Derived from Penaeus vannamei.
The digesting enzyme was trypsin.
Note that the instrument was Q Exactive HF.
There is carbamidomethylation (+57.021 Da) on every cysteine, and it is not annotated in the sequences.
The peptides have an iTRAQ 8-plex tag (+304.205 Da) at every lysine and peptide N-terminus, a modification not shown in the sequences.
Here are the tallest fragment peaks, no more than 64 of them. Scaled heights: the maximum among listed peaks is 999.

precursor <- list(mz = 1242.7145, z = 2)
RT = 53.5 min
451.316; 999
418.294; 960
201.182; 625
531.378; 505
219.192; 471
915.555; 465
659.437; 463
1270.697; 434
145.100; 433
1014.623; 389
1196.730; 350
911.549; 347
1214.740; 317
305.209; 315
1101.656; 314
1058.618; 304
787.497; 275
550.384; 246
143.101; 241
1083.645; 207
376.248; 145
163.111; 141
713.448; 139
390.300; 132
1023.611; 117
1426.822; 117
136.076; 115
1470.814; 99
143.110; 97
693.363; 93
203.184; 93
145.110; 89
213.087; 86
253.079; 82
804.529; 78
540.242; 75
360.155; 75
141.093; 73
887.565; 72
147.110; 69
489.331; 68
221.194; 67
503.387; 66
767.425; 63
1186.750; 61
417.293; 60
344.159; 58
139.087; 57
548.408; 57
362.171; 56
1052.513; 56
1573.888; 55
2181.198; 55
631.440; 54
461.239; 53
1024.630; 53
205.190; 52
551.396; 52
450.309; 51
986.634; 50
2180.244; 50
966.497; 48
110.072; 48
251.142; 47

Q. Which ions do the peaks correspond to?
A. y1 = 451.316, b1 = 418.294, b2 = 531.378, b5 = 915.555, b3 = 659.437, y8 = 1270.697, b6 = 1014.623, b8-H2O = 1196.730, y5 = 911.549, b8 = 1214.740, cleaved tag = 305.209, b7 = 1101.656, y6 = 1058.618, b4 = 787.497, y2 = 550.384, b7-H2O = 1083.645, y3 = 713.448, a1 = 390.300, b10 = 1426.822, imm(Y) = 136.076, y10 = 1470.814, PD internal = 213.087, PDF internal = 360.155, a5 = 887.565, a2 = 503.387, a8 = 1186.750, PTY-H2O internal = 344.159, PTY internal = 362.171, b11 = 1573.888, a3 = 631.440, PTYV internal = 461.239, a6 = 986.634

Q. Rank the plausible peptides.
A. LLQQQVSLPDFPTYVK
Match confidence: secure, 99%

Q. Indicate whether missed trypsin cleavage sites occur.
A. No site was missed.

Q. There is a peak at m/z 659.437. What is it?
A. The peak at m/z 659.437 comes from b3, that is, the first 3 residues (LLQ), charge 1+.

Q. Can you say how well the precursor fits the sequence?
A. The calculated value is m/z 1242.7197, and the resulting error is -4.2 ppm.

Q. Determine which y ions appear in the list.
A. y1, y2, y3, y5, y6, y8 and y10.